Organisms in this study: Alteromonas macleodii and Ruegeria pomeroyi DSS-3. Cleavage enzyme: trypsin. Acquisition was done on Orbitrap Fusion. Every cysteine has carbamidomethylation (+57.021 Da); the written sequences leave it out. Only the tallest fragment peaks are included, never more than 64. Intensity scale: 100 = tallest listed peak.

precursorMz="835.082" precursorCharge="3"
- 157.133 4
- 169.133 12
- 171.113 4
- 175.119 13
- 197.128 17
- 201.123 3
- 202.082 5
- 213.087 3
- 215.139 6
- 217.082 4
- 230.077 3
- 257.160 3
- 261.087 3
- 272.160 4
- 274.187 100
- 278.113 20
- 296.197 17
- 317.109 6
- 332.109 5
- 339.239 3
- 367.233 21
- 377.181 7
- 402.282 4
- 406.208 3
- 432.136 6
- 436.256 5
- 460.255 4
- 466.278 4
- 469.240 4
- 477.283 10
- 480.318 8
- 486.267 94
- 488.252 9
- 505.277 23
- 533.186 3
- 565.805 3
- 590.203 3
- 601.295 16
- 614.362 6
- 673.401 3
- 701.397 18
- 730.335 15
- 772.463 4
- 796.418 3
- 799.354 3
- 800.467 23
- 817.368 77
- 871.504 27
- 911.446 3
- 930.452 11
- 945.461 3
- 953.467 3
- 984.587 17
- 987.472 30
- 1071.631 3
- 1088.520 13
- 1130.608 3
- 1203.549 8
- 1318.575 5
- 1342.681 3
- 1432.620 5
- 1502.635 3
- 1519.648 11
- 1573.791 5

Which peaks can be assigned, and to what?
169.133 (int. VP-CO), 171.113 (int. VA), 175.119 (y1), 197.128 (int. VP), 201.123 (int. IS), 202.082 (int. SN), 213.087 (int. DP), 217.082 (int. DT), 230.077 (int. ND), 257.160 (y2-NH3), 272.160 (int. AIS), 274.187 (y2), 278.113 (int. YN), 296.197 (int. VPV), 317.109 (int. SND), 332.109 (int. DDT), 367.233 (int. PVVA), 377.181 (int. YNV), 406.208 (b3), 432.136 (int. SNDD), 436.256 (b8 2+), 469.240 (y4-NH3), 477.283 (a4), 480.318 (int. PVVAI), 486.267 (y4), 488.252 (b4-NH3), 505.277 (b4), 601.295 (y5), 673.401 (a6), 701.397 (b6), 730.335 (y6), 799.354 (y7-H2O), 800.467 (b7), 817.368 (y7), 871.504 (b8), 930.452 (y8), 984.587 (b9), 987.472 (y9), 1088.520 (y10), 1203.549 (y11), 1318.575 (y12), 1432.620 (y13), 1502.635 (y14-NH3), 1519.648 (y14), 1573.791 (b15)

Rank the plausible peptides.
KYNVPVVAISNDDTGISEDPDVR
Estimated probability: 99%

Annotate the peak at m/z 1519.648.
m/z 1519.648: y14, the last 14 residues (SNDDTGISEDPDVR), charge 1+.

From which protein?
Pterin-binding enzyme domain protein (SPO1863, Q5LSA5, Ruegeria pomeroyi), residues 142 to 164.